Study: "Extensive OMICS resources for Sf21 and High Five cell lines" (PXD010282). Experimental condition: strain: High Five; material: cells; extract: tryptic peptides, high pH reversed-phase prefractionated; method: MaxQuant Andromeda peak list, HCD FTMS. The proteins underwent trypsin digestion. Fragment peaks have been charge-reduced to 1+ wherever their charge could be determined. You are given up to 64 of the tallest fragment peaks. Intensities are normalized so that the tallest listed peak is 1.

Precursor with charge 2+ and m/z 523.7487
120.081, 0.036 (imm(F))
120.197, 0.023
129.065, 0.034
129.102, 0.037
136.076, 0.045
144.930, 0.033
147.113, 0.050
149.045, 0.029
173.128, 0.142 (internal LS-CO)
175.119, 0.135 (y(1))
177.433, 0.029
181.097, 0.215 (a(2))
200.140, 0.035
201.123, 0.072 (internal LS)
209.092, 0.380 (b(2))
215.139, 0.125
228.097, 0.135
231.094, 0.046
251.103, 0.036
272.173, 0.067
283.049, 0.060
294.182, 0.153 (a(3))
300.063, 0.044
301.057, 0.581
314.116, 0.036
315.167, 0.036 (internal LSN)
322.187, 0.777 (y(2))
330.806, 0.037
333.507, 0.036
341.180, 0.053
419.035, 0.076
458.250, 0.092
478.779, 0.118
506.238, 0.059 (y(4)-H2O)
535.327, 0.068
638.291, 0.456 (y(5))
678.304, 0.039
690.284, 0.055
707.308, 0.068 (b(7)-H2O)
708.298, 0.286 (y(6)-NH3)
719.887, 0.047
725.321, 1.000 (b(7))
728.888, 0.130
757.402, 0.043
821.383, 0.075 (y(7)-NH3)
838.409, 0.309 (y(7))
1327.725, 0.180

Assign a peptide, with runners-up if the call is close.
[-17.0265]-QPLSNSDFR, probability 0.98

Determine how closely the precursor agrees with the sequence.
Theoretical m/z 523.7487; mass error 0.0 ppm.